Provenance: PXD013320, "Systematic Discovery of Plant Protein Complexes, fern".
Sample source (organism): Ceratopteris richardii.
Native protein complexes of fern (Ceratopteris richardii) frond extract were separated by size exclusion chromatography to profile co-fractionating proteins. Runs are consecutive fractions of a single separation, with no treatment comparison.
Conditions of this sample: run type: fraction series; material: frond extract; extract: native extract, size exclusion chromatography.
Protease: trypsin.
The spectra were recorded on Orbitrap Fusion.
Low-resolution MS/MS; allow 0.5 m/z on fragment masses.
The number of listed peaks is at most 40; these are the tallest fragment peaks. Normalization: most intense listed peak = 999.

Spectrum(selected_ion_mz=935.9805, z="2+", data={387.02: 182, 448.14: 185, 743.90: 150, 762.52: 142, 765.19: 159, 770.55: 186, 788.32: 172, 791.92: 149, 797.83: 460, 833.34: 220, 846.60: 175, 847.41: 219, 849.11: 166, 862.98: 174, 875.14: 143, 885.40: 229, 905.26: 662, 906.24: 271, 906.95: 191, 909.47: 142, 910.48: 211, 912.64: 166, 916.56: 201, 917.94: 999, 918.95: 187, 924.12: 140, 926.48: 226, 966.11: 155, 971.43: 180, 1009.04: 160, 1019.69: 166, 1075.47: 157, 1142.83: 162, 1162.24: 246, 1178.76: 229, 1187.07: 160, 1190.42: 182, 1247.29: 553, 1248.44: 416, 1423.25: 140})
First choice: YISFIGDGIGSTVITGDR (0.90)
Elemental formula: C83H131N21O28 | Calculated monoisotopic mass: 1869.9472 Da | Precursor error: -0.4 ppm | Bonds covered: 6 of 17 | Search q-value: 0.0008 | Protein: Pectinesterase (KP509_01G014700, A0A8T2VHJ5) | Location: 350-367 | Organism: Ceratopteris richardii | Observed mass: 1869.946 Da
Peak identities:
448.14  y4
905.26  y9
1075.47  y11
1190.42  y12
1247.29  y13
797.83  y16²⁺
906.24  y9 M+1
1248.44  y13 M+1